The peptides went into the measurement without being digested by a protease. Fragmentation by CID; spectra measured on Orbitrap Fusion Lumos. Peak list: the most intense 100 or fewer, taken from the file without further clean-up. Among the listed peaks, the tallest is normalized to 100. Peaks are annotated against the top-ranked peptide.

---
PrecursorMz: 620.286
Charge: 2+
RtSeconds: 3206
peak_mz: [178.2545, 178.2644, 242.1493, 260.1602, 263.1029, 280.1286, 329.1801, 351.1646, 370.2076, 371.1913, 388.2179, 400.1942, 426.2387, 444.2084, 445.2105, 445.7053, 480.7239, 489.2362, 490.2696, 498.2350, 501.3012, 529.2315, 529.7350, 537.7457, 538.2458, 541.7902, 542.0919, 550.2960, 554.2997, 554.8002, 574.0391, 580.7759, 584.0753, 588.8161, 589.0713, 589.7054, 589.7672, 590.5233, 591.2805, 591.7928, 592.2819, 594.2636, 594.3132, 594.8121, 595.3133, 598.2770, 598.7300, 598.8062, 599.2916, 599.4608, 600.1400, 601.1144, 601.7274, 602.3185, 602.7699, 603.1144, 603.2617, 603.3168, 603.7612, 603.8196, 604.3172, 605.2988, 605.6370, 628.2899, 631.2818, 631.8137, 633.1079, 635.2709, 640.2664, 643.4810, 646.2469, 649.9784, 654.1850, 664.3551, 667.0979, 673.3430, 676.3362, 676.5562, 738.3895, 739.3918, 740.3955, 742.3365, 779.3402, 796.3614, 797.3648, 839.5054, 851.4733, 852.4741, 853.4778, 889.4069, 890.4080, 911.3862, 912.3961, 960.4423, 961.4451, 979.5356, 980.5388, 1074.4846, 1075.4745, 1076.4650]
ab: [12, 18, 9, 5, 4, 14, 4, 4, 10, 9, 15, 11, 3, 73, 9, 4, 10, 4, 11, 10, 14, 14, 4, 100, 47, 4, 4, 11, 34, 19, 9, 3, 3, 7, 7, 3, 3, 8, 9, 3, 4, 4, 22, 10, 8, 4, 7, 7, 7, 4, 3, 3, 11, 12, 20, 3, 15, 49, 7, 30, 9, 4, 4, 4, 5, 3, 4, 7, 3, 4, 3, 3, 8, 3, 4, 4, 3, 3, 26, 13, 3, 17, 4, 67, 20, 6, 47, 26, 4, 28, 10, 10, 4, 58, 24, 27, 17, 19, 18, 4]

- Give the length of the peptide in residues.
  Residues: 11.

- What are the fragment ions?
  280.1286: y2, 351.1646: y3, 498.2350: y4, 796.3614: y7, 911.3862: y8, 329.1801: b3, 444.2084: b4, 628.2899: b6, 742.3365: b7, 889.4069: b8, 960.4423: b9, 480.7239: b9^2, 1074.4846: b10, 537.7457: b10^2, 263.1029: y2-17, 779.3402: y7-17, 529.2315: b10-17^2, 631.2818: internal PSNFAN, 445.2105: b4 13C, 529.7350: b10-17^2 13C, 538.2458: b10^2 13C, 797.3648: y7 13C, 890.4080: b8 13C, 912.3961: y8 13C, 961.4451: b9 13C

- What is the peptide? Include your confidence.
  {"KEADPSNFANF": "almost certain, 99%"}
Apparently also in the isolation window: RENPQLLQQI, charge 2, m/z 619.85; its peaks: 260.1602: y2, 388.2179: y3, 400.1942: b3, 501.3012: y4, 738.3895: b6, 851.4733: b7, 979.5356: b8